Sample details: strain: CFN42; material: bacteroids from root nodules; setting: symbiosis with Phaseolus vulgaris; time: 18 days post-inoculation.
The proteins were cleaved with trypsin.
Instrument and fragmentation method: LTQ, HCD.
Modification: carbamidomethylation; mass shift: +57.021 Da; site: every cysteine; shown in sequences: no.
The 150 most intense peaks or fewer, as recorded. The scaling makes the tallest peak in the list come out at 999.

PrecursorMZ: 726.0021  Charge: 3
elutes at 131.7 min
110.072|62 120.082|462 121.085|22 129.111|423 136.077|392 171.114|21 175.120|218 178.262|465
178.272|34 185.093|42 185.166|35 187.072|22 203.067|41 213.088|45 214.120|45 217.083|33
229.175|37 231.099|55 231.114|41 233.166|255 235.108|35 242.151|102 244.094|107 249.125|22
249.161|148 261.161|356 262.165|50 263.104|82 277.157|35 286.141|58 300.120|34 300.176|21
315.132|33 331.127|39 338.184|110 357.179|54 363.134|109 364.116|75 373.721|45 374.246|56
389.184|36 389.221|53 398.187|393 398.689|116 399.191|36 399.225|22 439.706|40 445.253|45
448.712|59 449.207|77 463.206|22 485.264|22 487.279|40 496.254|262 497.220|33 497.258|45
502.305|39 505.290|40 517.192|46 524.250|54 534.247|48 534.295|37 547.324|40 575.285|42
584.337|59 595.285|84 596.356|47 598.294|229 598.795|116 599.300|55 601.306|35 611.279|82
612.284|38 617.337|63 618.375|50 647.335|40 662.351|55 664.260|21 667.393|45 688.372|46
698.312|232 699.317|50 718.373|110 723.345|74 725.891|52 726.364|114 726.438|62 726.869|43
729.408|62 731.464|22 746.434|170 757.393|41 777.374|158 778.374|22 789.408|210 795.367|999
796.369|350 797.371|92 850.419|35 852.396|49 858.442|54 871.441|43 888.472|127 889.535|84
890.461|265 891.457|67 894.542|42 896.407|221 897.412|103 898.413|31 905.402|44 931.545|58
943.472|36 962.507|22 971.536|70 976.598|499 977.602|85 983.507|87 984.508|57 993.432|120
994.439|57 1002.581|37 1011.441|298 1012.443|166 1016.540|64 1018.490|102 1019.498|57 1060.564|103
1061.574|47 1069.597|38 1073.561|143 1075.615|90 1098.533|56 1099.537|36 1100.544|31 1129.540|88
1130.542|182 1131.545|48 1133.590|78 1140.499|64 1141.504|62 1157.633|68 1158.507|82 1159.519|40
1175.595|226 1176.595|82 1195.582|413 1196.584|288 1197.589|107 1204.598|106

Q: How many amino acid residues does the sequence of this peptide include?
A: 19 residues long.

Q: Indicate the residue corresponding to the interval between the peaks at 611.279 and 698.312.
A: A gap of 87.033 fits serine (S), residue mass 87.032.

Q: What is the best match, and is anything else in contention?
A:
1. IFIQDASDQFDTPSDGTYR (0.99)

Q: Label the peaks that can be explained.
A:
y1	175.120
y2	338.184
y4	496.254
y5	611.279
y6	698.312
y7	795.367
y7(2+)	398.187
y8	896.407
y8(2+)	448.712
y9	1011.441
y10	1158.507
b2	261.161
b3	374.246
b4	502.305
b5	617.337
b6	688.372
b9	1018.490
y7-H2O(2+)	389.184
y8-H2O(2+)	439.706
y9-H2O	993.432
y9-H2O(2+)	497.220
y10-H2O	1140.499
b7-H2O	757.393
a2	233.166
internal PS	185.093
internal DA	187.072
internal SD	203.067
internal DT	217.083
internal FD-CO	235.108
internal IQ	242.151
internal QD	244.094
internal FD	263.104
internal TPS	286.141
internal PSD	300.120
internal QDA	315.132
internal SDQ	331.127
internal IQD	357.179
internal FIQ	389.221
Imm-F	120.082
Imm-Y	136.077
Imm-F M+1	121.085
b2 M+1	262.165
y7(2+) M+1	398.689
y7(2+) M+2	399.191
y4 M+1	497.258
y5 M+1	612.284
y6 M+1	699.317
y7 M+1	796.369
y7 M+2	797.371
y8 M+1	897.412
y8 M+2	898.413
y9-H2O M+1	994.439
y9 M+1	1012.443
b9 M+1	1019.498
y10-H2O M+1	1141.504
y10 M+1	1159.519